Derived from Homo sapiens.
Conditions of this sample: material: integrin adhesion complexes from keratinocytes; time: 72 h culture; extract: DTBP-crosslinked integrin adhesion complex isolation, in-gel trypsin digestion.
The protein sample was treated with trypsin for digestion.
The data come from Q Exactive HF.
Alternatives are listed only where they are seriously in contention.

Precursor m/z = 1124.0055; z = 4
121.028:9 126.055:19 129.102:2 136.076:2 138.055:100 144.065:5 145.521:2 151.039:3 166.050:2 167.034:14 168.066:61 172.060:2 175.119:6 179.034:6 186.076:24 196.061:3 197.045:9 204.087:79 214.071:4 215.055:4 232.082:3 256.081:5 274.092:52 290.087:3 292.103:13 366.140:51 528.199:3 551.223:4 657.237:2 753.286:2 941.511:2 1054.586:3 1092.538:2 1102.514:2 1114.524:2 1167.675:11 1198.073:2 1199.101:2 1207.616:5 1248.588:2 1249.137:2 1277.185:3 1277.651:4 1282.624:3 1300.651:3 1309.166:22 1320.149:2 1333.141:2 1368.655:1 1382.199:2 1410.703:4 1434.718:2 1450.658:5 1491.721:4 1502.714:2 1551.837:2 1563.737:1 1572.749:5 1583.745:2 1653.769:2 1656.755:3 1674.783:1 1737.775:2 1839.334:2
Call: KIESINQQLLPLGNISDNM(ox)DR, glycosylated (about 2077 Da of glycan, composition uncertain), taking the precursor as the M+2 isotope peak, probability 90%
Neutral mass: 4491.993 Da
Labelled peaks:
* 175.119 = y(1)
* 551.223 = y(4)
* 753.286 = y(6)
* 941.511 = b(8)
* 1054.586 = b(9)
* 1167.675 = b(10)
* 138.055 = ox HexNAc fragment
* 144.065 = ox HexNAc fragment
* 168.066 = ox HexNAc-2H2O
* 186.076 = ox HexNAc-H2O
* 204.087 = ox HexNAc
* 366.140 = ox HexHexNAc
* 528.199 = ox Hex2HexNAc
* 1207.616 = Y0^2+
* 1309.166 = Y1^2+
* 1382.199 = Y1+Fuc^2+
* 1410.703 = Y2^2+
* 1491.721 = Y3^2+
* 1572.749 = Y4^2+
* 1653.769 = Y5^2+